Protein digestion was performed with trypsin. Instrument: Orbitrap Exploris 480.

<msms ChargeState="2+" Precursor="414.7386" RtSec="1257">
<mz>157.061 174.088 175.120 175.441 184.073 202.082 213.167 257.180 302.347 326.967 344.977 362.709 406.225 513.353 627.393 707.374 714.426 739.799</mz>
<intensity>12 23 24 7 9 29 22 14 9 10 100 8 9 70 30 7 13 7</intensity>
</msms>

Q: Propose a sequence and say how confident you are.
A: NSNPLKR (98%)

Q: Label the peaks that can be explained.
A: 174.088 = a2+, 175.120 = y1+, 184.073 = b2-H2O+, 202.082 = b2+, 257.180 = y4++, 406.225 = precursor-NH3++, 513.353 = y4+, 627.393 = y5+, 714.426 = y6+